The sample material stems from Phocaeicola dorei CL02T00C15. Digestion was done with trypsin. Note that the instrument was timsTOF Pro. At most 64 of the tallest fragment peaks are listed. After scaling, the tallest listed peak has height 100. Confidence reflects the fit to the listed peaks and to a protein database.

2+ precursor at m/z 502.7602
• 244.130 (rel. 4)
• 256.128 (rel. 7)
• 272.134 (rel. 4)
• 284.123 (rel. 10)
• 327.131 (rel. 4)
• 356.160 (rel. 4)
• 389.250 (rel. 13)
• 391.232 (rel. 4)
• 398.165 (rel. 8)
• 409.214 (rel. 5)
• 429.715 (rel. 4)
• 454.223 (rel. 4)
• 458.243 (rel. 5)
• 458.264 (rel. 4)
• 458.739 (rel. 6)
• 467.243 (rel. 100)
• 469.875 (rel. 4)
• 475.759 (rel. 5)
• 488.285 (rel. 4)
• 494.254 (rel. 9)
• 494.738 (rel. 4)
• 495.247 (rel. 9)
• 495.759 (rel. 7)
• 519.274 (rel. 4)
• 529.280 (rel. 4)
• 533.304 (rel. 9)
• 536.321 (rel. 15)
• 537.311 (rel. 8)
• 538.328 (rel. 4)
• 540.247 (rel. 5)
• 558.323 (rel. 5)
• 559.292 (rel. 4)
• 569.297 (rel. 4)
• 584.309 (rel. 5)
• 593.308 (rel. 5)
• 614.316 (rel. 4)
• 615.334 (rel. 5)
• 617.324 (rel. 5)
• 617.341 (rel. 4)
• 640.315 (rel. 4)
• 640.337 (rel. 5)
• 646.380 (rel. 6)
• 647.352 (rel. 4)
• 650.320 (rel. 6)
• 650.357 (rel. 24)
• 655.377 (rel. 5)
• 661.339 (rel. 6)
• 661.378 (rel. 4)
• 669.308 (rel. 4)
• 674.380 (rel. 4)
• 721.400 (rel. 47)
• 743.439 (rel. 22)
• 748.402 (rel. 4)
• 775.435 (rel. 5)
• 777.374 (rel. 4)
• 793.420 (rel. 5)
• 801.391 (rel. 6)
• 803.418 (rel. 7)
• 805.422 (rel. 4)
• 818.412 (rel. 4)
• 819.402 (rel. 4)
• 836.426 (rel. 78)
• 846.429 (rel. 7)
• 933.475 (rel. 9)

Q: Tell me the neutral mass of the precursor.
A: 1003.506 Da. Working: subtract the proton mass 1.00728 from the m/z, then multiply by 2.

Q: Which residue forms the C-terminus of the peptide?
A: The residue is arginine (R).

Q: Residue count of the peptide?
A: The peptide has 9 residues.

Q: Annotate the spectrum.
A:
y3 +TIR 389.250
y4 +F 536.321
y5 +N 650.357
y6 +A 721.400
y7 +D 836.426
y8 +P 933.475
y8++ 467.243
b3 +APD 284.123
y7-H2O 818.412
y7-NH3 819.402
y8-H2O++ 458.243
a3 256.128
precursor-NH3++ 494.254
int PDAN 398.165

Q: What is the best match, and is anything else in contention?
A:
1) APDANFTIR 99%

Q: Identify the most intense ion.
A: m/z 467.243 is y8++: the last 8 residues (PDANFTIR), charge 2+.

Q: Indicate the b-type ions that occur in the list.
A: b3.